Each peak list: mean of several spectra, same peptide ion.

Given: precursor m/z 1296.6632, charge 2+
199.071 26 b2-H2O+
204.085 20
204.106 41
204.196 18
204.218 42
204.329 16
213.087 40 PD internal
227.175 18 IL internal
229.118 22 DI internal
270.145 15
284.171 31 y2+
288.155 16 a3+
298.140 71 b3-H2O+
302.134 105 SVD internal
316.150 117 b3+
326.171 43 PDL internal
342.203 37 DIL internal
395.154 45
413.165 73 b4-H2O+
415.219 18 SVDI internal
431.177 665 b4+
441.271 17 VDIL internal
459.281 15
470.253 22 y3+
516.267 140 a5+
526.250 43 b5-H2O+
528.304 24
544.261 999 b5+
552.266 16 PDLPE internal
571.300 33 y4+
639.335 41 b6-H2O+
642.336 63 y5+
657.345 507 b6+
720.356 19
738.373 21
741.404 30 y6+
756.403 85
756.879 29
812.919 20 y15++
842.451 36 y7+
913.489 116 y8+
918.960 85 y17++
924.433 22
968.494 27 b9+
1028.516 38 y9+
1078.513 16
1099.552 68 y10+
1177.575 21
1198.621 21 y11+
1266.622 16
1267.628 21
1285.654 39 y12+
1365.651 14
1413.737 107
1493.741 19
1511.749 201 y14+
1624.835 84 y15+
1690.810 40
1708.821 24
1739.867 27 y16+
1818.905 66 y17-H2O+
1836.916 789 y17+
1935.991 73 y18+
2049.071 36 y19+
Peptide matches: {"(ac)-SSVDILVPDLPESVADATVATWHK": "99%"}
Formula: C116H182N28O39
Monoisotopic mass: 2591.3119 Da
Share of listed intensity explained: 88%
Bonds covered: 19 of 23
Species: Escherichia coli

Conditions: The sample was sourced from Escherichia coli. Fragmentation technique: HCD.